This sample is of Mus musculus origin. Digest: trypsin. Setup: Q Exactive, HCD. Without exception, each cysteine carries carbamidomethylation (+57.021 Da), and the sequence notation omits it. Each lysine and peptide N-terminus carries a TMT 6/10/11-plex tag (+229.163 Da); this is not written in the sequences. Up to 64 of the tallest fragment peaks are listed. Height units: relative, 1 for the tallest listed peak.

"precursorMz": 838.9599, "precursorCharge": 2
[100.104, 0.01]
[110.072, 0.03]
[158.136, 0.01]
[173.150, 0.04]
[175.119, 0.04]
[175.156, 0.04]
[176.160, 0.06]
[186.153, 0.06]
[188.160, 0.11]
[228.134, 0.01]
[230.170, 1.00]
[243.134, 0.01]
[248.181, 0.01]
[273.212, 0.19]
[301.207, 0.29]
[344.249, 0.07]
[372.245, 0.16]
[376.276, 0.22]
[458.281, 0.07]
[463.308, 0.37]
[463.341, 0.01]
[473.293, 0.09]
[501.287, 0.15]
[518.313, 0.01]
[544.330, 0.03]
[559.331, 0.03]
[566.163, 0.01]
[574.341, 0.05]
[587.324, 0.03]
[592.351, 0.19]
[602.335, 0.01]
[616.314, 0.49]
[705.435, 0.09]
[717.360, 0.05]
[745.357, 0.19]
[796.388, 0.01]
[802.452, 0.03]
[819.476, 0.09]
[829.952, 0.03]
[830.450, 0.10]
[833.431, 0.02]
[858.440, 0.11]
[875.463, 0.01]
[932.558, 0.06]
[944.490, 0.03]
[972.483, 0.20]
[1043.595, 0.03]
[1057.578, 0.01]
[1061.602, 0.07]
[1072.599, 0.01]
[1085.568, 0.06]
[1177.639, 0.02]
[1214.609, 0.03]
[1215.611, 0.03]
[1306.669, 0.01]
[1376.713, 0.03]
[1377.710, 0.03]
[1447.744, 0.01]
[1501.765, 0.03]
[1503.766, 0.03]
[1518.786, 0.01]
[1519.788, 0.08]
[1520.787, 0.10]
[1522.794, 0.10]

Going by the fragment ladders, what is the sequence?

Neutral precursor mass: 1675.905 Da, from m/z 838.9599 at charge 2+.

The y ions, taken from the C-terminus, build up from water plus a proton (19.018):
y1 376.276: +357.258 = K(+229.16)
y2 463.308: +87.032 = S
y3 592.351: +129.043 = E
y4 705.435: +113.084 = L/I
y5 819.476: +114.041 = N
y6 932.558: +113.082 = L/I
y7 1061.602: +129.044 = E
y? 1376.713: +315.111 = a gap consistent with E + W
Subtracting the last y ion from MH+: 300.20 = A with the terminal +229.16

b series, N-terminal end first, starting from the mass of a proton (1.007):
b1 301.207: +300.200 = A with the terminal +229.16
b2 372.245: +71.038 = A
b3 501.287: +129.042 = E
b4 616.314: +115.027 = D
b5 745.357: +129.043 = E
b6 858.440: +113.083 = L/I
b7 972.483: +114.043 = N
b8 1085.568: +113.085 = L/I
b9 1214.609: +129.041 = E
The whole peptide (MH+ - H2O) lies 444.29 above the last b ion, matching a gap consistent with K(+229.16) + S

With a calculated mass of 1675.903 Da, AAEDELNIESK is the matched peptide. The mass differences alone cannot distinguish L from I.

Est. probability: 0.99
Annotated peaks: 230.170 (intact tag); 616.314 (b4); 463.308 (y2); 301.207 (b1); 376.276 (y1); 972.483 (b7); 273.212 (a1); 745.357 (b5); 592.351 (y3); 372.245 (b2); 501.287 (b3); 858.440 (b6); 830.450 (precursor-NH3++); 819.476 (y5); 705.435 (y4); 473.293 (a3); 344.249 (a2); 1061.602 (y7); 1085.568 (b8); 932.558 (y6); 717.360 (a5); 574.341 (y3-H2O); 1377.710 (y10 M+1); 1376.713 (y10); 1215.611 (b9 M+1); 829.952 (precursor-H2O++); 1043.595 (y7-H2O); 802.452 (y5-NH3); 944.490 (a7); 1214.609 (b9); 243.134 (int(EL)); 228.134 (int(LN)); 1057.578 (a8)